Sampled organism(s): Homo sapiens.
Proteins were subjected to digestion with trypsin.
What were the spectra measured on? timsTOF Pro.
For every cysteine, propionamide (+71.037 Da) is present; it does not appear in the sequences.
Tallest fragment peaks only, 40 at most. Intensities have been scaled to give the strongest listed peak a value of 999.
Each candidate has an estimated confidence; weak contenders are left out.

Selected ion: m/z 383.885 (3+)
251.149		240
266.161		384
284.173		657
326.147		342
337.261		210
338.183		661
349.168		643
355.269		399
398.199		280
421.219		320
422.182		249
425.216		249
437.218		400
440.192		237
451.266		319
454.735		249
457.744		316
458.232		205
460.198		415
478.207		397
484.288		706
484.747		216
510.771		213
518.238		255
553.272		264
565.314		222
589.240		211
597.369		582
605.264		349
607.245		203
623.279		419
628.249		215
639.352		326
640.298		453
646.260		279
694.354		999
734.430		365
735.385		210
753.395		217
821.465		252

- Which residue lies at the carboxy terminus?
  K (lysine).

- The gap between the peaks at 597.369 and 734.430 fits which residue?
  Delta = 137.061; match: histidine (H) (residue mass 137.059).

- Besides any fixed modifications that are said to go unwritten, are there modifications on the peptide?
  The answer is no.

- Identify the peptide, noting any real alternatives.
  1. INTSHLSIHK (0.99)

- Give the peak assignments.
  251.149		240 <none>
266.161		384 <y2-H2O>
284.173		657 <y2>
326.147		342 <internal TSH>
337.261		210 <none>
338.183		661 <internal SHL>
349.168		643 <none>
355.269		399 <none>
398.199		280 <b4-H2O>
421.219		320 <none>
422.182		249 <none>
425.216		249 <internal SHLS>
437.218		400 <none>
440.192		237 <internal NTSH>
451.266		319 <internal HLSI>
454.735		249 <none>
457.744		316 <none>
458.232		205 <none>
460.198		415 <none>
478.207		397 <none>
484.288		706 <y4>
484.747		216 <none>
510.771		213 <none>
518.238		255 <none>
553.272		264 <b5>
565.314		222 <none>
589.240		211 <none>
597.369		582 <y5>
605.264		349 <none>
607.245		203 <none>
623.279		419 <none>
628.249		215 <none>
639.352		326 <none>
640.298		453 <none>
646.260		279 <none>
694.354		999 <none>
734.430		365 <y6>
735.385		210 <b7-H2O>
753.395		217 <b7>
821.465		252 <y7>

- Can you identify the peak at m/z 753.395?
  The ion b7 accounts for m/z 753.395: the first 7 residues (INTSHLS), charge 1+.